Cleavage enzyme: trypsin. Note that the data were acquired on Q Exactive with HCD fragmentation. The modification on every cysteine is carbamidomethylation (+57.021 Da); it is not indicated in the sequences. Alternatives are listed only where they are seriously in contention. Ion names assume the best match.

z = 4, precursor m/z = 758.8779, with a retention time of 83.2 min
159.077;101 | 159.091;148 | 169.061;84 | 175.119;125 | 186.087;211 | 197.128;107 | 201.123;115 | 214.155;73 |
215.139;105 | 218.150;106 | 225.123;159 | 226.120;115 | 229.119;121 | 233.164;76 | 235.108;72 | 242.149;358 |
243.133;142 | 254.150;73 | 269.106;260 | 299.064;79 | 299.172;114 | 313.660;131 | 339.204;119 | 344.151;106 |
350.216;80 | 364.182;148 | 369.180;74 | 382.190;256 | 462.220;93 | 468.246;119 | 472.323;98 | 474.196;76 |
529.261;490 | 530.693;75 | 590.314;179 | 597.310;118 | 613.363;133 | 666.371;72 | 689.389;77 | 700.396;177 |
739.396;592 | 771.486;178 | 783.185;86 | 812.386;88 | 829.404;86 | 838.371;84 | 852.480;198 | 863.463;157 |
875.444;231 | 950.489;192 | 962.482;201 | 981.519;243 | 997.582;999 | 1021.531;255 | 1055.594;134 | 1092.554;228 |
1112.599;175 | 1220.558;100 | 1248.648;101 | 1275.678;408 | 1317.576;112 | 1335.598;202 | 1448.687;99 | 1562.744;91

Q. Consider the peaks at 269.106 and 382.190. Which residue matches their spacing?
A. For a gap of 113.084, the match is leucine or isoleucine (L/I), with residue mass 113.084.

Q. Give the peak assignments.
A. 218.150 -> y(2) | 462.220 -> y(4) | 590.314 -> y(5) | 689.389 -> y(6) | 875.444 -> y(8) | 962.482 -> y(9) | 1220.558 -> y(11) | 1335.598 -> y(12) | 1448.687 -> y(13) | 269.106 -> b(2) | 382.190 -> b(3) | 529.261 -> b(4) | 313.660 -> b(5)²⁺ | 739.396 -> b(6) | 852.480 -> b(7) | 981.519 -> b(8) | 201.123 -> y(2)-NH3 | 1317.576 -> y(12)-H2O | 364.182 -> b(3)-H2O | 299.172 -> internal GQL

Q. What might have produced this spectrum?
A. HMIFPLLEFSAGQLLDEESGEVKDEAK (confidence 99%)

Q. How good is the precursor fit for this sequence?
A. The deviation from the calculated m/z of 758.8785 is -0.8 ppm.